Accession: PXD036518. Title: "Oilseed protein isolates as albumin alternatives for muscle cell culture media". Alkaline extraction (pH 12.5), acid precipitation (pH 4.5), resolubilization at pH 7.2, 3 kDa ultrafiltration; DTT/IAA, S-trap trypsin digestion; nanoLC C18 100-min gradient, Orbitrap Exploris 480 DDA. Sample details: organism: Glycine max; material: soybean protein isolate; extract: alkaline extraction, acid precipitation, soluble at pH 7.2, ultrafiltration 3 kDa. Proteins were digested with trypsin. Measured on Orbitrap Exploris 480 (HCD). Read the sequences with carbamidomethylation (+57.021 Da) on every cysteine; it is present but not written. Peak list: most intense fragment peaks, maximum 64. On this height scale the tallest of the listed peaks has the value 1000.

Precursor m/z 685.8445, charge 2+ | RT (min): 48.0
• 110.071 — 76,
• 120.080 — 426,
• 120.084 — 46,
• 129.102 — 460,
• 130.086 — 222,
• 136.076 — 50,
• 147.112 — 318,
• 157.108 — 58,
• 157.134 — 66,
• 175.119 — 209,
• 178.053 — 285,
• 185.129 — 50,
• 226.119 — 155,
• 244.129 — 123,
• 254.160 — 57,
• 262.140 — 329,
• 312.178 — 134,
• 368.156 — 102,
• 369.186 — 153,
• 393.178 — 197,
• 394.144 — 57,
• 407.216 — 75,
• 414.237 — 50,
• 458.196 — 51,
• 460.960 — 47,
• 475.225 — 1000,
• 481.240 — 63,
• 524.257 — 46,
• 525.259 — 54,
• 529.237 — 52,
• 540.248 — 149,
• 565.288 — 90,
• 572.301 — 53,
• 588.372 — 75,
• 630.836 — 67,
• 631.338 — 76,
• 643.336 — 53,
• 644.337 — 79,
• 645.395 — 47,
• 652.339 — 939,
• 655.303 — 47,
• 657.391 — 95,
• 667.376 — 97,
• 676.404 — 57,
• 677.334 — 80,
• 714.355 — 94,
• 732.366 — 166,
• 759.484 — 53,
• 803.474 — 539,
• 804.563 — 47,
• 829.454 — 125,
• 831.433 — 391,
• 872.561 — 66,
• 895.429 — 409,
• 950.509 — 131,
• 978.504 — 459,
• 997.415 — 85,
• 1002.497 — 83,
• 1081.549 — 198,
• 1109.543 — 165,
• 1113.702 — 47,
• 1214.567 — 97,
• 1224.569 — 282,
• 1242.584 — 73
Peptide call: RPDYISVFMDK [secure, 99%]
Molecular formula: C62H95N15O18S | Theoretical neutral mass: 1369.6700 Da | Error: +3.2 ppm | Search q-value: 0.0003 | Measured neutral mass: 1369.674 Da
Peak assignments: 147.112 is y1 +K, 262.140 is y2 +D, 393.178 is y3 +M, 540.248 is y4 +F, 1002.497 is y8, 1214.567 is y10 +PD, 254.160 is b2 +RP, 369.186 is b3 +D, 732.366 is b6 +YIS, 831.433 is b7 +V, 978.504 is b8 +F, 1109.543 is b9 +M, 1224.569 is b10 +D, 129.102 is y1-H2O, 130.086 is y1-NH3, 244.129 is y2-H2O, 714.355 is b6-H2O, 407.216 is b7-H2O(2+), 481.240 is b8-NH3(2+), 950.509 is a8, 1081.549 is a9, 394.144 is internal-FMD, 120.080 is imm. F, 136.076 is imm. Y